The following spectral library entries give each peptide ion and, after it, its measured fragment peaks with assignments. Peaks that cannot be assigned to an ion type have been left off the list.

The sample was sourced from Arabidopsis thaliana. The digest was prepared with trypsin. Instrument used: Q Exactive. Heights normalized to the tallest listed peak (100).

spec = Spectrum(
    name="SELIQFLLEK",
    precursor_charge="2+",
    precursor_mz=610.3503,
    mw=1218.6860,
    ions=[(147.111, 6, "y1"), (189.085, 45, "a2"), (199.068, 3, "b2-H2O"), (199.179, 18, "LI-CO internal"), (215.138, 3, "EL-CO internal"), (217.080, 100, "b2"), (227.174, 8, "LI internal"), (233.163, 7, "FL-CO internal"), (242.146, 5, "IQ internal"), (243.131, 4, "EL internal"), (258.141, 13, "y2-H2O"), (261.157, 8, "FL internal"), (276.151, 12, "y2"), (312.153, 5, "b3-H2O"), (330.163, 55, "b3"), (374.238, 3, "FLL internal"), (389.227, 18, "y6²⁺"), (443.245, 4, "b4"), (445.766, 5, "y7²⁺"), (502.304, 20, "y8²⁺"), (649.386, 31, "y5"), (759.435, 9, "y6-H2O"), (760.420, 33, "y6-NH3"), (777.445, 77, "y6"), (890.526, 62, "y7"), (1003.609, 50, "y8")]
)
Reliability: confident, 99%

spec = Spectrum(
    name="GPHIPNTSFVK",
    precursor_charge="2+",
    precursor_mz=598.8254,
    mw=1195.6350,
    ions=[(147.111, 13, "y1"), (155.080, 3, "b2"), (223.155, 17, "HI-CO internal"), (246.180, 5, "y2"), (251.150, 11, "HI internal"), (274.129, 20, "b3-H2O"), (292.140, 44, "b3"), (313.151, 4, "PNT internal"), (377.227, 22, "a4"), (405.223, 25, "b4"), (521.785, 12, "y9²⁺"), (547.252, 5, "PNTSF internal"), (564.301, 4, "y5-NH3"), (646.318, 5, "PNTSFV internal"), (699.350, 3, "b7-H2O"), (792.422, 100, "y7"), (804.398, 5, "b8"), (905.507, 22, "y8"), (951.471, 11, "b9"), (1042.569, 10, "y9")]
)
Reliability: confident, 99%